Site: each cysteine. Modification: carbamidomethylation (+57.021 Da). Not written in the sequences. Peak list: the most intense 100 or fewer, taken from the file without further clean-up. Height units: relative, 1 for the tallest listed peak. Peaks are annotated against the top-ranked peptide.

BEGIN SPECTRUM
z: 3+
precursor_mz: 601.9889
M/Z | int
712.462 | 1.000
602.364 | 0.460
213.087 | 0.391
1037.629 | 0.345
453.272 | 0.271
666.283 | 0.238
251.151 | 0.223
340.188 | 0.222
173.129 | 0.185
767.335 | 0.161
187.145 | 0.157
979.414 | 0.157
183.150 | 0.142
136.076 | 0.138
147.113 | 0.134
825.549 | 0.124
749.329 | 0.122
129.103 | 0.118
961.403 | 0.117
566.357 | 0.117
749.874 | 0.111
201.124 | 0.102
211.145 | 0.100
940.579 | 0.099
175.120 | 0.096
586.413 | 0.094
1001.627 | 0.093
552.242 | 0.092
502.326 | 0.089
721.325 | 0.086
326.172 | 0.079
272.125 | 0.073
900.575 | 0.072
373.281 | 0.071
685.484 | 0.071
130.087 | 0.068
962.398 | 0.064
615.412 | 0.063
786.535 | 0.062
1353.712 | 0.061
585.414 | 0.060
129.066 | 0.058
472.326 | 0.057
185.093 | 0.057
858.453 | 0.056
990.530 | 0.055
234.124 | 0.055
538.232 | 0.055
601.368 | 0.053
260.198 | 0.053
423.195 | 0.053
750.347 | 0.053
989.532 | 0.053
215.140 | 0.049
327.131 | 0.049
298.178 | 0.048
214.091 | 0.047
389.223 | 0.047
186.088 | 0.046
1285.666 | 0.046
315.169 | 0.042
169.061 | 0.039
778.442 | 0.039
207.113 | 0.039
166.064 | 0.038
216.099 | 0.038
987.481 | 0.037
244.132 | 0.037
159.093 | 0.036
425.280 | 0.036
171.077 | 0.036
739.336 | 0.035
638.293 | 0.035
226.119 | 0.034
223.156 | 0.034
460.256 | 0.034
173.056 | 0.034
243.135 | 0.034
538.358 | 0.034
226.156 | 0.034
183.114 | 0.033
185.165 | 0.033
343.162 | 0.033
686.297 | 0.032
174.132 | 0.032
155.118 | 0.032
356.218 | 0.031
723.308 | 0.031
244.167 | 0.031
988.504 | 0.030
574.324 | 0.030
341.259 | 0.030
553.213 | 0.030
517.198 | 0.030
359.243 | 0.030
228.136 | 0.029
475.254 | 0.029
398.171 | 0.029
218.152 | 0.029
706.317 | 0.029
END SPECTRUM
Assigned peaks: 147.113 -> y1 +K, 260.198 -> y2 +L, 373.281 -> y3 +L, 187.145 -> y3^2, 502.326 -> y4 +E, 615.412 -> y5 +I, 712.462 -> y6 +P, 825.549 -> y7 +I, 940.579 -> y8 +D, 1037.629 -> y9 +P, 251.151 -> b2 +LH, 423.195 -> b4 +GD, 552.242 -> b5 +E, 666.283 -> b6 +N, 767.335 -> b7 +T, 979.414 -> b9 +PD, 129.103 -> y1-H2O, 130.087 -> y1-NH3, 749.329 -> b7-H2O, 961.403 -> b9-H2O, 538.232 -> b10-NH3^2, 223.156 -> a2, 638.293 -> a6, 739.336 -> a7, 173.056 -> internal GD, 183.150 -> internal IP-CO, 185.093 -> internal PD-CO, 211.145 -> internal IP, 213.087 -> internal PD, 215.140 -> internal IE-CO, 216.099 -> internal NT, 243.135 -> internal IE, 326.172 -> internal PDI, 340.188 -> internal PIE, 356.218 -> internal IEL, 453.272 -> internal IPIE, 566.357 -> internal PIELL, 214.091 -> internal PD iso1, 962.398 -> b9-H2O iso1
Likeliest peptide: LHGDENTPDIPIELLK (99%)
Mods: none
Formula: C80H130N20O27
Monoisotopic mass: 1802.9414 Da
Explained intensity: 60%
Bonds covered: 13 of 15
From protein: TipA protein (SMACR_08092, A0A8S8ZRK0)
Taxon: Sordaria macrospora
Order not shown by the fragments: L1-H2, G3-D4

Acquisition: The biological material was derived from Sordaria macrospora. Sample conditions: material: mycelium; medium: Sordaria Westergaard's medium with 50 nM biotin and 40 mg/L arginine; time: 4 days growth; treatment: biotin boost 10 µM, 30 min; extract: biotin affinity purification (Strep-Tactin). Proteins were cut into peptides with trypsin. The data come from Q Exactive HF. Fragment peaks have been charge-reduced to 1+ wherever their charge could be determined.